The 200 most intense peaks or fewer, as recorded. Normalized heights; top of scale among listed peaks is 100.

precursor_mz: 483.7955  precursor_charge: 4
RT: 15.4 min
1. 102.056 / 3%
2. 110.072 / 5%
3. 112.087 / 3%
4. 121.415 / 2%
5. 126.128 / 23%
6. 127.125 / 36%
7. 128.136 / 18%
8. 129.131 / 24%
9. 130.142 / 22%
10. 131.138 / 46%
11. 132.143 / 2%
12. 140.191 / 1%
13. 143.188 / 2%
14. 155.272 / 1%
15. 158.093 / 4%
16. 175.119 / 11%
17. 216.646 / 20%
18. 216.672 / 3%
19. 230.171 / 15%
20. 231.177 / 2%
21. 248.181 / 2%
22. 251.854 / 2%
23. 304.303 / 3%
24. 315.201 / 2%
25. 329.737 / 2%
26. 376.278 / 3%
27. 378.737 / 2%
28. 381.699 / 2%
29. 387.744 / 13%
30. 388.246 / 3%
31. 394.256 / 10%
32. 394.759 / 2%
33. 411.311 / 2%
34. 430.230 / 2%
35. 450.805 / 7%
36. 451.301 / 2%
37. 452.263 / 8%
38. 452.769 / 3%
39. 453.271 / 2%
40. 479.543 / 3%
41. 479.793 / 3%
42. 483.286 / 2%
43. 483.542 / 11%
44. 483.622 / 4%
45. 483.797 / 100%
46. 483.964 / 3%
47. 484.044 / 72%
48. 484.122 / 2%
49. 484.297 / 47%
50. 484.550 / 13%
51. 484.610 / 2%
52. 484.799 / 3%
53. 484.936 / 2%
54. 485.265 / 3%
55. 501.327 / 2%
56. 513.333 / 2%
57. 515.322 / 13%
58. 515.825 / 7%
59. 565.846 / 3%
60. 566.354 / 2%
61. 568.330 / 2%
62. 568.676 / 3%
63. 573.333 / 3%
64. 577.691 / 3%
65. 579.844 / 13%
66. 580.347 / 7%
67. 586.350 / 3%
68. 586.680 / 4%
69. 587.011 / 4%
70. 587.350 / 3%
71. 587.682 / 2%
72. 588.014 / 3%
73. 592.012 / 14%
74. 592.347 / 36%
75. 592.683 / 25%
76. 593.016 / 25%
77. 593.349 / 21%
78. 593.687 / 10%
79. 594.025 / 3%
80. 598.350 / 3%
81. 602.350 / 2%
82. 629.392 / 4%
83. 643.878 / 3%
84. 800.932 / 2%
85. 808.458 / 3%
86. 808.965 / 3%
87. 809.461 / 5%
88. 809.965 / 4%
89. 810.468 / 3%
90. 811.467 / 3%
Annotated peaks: 175.12 is y(1), 387.74 is y(4)^2, 452.26 is y(5)^2, 573.33 is y(7)^2, 329.74 is b(2)^2, 394.26 is b(3)^2, 450.81 is b(4)^2, 515.32 is b(5)^2, 579.84 is b(6)^2, 643.88 is b(7)^2, 586.68 is b(9)^3, 158.09 is y(1)-17, 629.39 is y(3)-17, 315.20 is y(3)-17^2, 479.54 is precursor-17^4, 483.80 is precursor^4, 102.06 is imm E, 112.09 is imm R-17, 230.17 is cleaved tag, 126.13 is tag reporter, 127.13 is tag reporter, 128.14 is tag reporter, 129.13 is tag reporter, 130.14 is tag reporter, 131.14 is tag reporter, 132.14 is tag reporter+i, 231.18 is cleaved tag+i, 388.25 is y(4)^2+i, 394.76 is b(3)^2+i, 452.77 is y(5)^2+i, 453.27 is y(5)^2+2i, 479.79 is precursor-17^4+i, 484.04 is precursor^4+i, 484.30 is precursor^4+2i, 484.55 is precursor^4+3i, 515.83 is b(5)^2+i, 580.35 is b(6)^2+i, 587.01 is b(9)^3+i, 587.35 is b(9)^3+2i, 587.68 is b(9)^3+3i
Leading candidate: (tmt)-AK(tmt)EIEEQNK(tmt)R
Confidence: firm
Modifications: a TMT 6/10/11-plex tag on the N-terminus, a TMT 6/10/11-plex tag on K2 and a TMT 6/10/11-plex tag on K9
Chemical formula: C75[13C]12H149N20[15N]3O25
Mass error: +6.2 ppm
Share of listed intensity explained: 68%
Bonds covered: 7 of 9
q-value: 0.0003
Neutral mass: 1931.153 Da
Stretches of unproven order: A1-K2, N8-K9

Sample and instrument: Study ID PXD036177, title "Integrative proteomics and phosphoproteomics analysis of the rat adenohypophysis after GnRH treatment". Sample source (organism): Rattus norvegicus. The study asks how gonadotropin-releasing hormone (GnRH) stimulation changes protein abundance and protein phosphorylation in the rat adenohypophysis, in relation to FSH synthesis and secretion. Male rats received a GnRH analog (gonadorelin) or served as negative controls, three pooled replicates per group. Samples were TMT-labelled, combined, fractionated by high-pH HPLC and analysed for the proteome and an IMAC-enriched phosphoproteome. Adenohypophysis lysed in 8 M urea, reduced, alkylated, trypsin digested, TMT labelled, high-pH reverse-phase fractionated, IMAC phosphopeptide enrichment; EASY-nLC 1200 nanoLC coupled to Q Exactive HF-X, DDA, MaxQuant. Conditions of this sample: material: adenohypophysis; multiplexed conditions: negative control and GnRH (gonadorelin) treated. The protease here was trypsin. Fragmented by HCD.